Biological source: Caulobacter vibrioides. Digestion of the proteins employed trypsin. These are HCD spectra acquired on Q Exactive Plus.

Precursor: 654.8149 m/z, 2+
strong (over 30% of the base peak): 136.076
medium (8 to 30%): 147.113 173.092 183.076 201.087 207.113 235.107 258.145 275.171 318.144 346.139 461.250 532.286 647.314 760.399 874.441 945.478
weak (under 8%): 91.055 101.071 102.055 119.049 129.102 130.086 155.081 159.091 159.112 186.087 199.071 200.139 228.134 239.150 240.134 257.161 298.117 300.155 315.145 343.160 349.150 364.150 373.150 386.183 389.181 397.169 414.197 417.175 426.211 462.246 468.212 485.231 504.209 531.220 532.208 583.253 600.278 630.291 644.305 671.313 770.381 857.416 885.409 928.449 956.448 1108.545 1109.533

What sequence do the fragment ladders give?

The precursor, m/z 654.8149 with charge state 2+, has neutral mass 1307.615 Da.

Stepping through the y ions from the C-terminus, beginning from water plus a proton (19.018):
y1 147.113: +128.095 = K
y2 275.171: +128.058 = Q
y3 461.250: +186.079 = W
y4 532.286: +71.036 = A
y5 647.314: +115.028 = D
y6 760.399: +113.085 = L/I
y7 874.441: +114.042 = N
y8 945.478: +71.037 = A
y9 1108.545: +163.067 = Y
Whole peptide (MH+) minus the last y ion: 200.08 = a gap that fits A + E (order open)

b series read N-terminus first; origin at a proton (1.007):
b2 201.087: +200.080 = a gap that fits A + E (order open)
b3 364.150: +163.063 = Y

What the steps support is <200.080>YANLDAWQK; they leave the rest open. L = Leu or Ile.

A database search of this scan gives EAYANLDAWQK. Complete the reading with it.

EA weighs 200.080, for the gap of 200.080.
The whole peptide comes to 1307.615 Da, against 1307.615 measured.

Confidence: 99%
Fragment ions:
147.113: y1+
275.171: y2+
461.250: y3+
532.286: y4+
647.314: y5+
760.399: y6+
874.441: y7+
945.478: y8+
1108.545: y9+
201.087: b2+
364.150: b3+
129.102: y1-H2O+
130.086: y1-NH3+
257.161: y2-H2O+
258.145: y2-NH3+
630.291: y5-NH3+
857.416: y7-NH3+
928.449: y8-NH3+
183.076: b2-H2O+
346.139: b3-H2O+
417.175: b4-H2O+
531.220: b5-H2O+
532.208: b5-NH3+
644.305: b6-H2O+
102.055: a1+
173.092: a2+
186.087: internal-AN
200.139: internal-NL-CO
207.113: internal-AY-CO
228.134: internal-NL
235.107: internal-AY
300.155: internal-LDA
315.145: internal-WQ
343.160: internal-NLD
349.150: internal-YAN
373.150: internal-DAW
386.183: internal-AWQ
414.197: internal-ANLD
101.071: immonium Q
136.076: immonium Y
159.091: immonium W